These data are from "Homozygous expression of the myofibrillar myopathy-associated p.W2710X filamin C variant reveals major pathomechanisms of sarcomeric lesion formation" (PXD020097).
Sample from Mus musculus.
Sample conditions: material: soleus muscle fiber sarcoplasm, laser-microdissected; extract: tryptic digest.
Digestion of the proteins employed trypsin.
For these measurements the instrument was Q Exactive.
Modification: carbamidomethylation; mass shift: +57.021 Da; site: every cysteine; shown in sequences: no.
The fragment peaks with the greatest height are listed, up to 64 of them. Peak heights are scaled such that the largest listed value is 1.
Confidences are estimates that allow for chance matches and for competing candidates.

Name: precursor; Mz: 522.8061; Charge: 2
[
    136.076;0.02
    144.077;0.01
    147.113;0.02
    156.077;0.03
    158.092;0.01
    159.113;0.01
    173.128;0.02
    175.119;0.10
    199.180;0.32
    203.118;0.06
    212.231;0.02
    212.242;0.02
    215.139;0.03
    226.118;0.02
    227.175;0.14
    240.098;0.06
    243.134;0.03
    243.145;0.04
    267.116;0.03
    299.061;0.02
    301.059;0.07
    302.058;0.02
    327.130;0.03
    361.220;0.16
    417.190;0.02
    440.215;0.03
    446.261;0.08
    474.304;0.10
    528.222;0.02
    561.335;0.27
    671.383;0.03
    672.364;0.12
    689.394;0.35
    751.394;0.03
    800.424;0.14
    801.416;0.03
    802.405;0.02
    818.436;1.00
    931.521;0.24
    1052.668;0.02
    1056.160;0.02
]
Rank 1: ILEQSLSVR - 99%
Modified residues: none | Theoretical neutral mass: 1043.5975 Da | Precursor mass error: +0.1 ppm | Protein: Ryanodine receptor 1 (Ryr1, E9PZQ0) | Species: Mus musculus | Peptide ends: one end was not made by the enzyme
Labelled peaks:
158.092 → y1-NH3
175.119 → y1
199.180 → a2
215.139 → int(LE-CO)
227.175 → b2
243.134 → int(LE)
361.220 → y3
474.304 → y4
561.335 → y5
671.383 → y6-H2O
672.364 → y6-NH3
689.394 → y6
800.424 → y7-H2O
801.416 → y7-NH3
818.436 → y7
931.521 → y8